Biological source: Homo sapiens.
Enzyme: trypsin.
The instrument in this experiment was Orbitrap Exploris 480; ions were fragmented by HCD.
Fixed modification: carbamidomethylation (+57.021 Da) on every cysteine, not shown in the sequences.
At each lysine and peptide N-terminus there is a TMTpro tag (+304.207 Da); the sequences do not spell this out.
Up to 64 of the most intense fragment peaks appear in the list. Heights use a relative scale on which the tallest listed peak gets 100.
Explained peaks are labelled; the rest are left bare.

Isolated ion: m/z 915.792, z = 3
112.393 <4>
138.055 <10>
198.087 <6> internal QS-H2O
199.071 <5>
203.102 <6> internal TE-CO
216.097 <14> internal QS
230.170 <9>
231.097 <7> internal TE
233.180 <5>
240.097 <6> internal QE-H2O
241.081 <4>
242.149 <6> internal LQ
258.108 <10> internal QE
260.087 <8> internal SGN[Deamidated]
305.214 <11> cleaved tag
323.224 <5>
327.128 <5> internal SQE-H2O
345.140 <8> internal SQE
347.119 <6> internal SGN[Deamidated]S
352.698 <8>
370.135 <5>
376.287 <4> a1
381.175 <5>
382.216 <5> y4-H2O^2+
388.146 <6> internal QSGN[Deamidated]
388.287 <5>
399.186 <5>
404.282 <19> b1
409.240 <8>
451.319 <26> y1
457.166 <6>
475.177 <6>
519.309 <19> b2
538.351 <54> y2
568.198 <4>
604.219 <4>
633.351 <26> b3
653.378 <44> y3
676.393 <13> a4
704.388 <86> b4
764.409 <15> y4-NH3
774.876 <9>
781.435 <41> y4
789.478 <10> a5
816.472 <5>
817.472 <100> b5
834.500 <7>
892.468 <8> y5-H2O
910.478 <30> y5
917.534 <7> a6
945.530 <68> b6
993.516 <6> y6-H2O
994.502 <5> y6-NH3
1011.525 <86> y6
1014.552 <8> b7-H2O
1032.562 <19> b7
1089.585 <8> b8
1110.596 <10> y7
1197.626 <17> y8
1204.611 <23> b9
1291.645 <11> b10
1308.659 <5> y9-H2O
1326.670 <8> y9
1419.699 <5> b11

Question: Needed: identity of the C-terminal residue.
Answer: K = lysine.

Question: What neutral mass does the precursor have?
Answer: 2744.354 Da, i.e. (m/z − 1.00728) × 3.

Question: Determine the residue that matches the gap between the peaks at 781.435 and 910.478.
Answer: Spacing 129.043 -> glutamate (E), residue mass 129.043.

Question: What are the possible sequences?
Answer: VDNALQSGN[Deamidated]SQESVTEQDSK (0.99)

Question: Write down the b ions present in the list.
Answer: b1, b2, b3, b4, b5, b6, b7, b8, b9, b10 and b11.

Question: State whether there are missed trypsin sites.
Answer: Missed sites: 0.

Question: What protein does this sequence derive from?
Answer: Immunoglobulin kappa constant (IGKC, P01834), residues 43 to 62 (other genes whose proteins hold it: 1).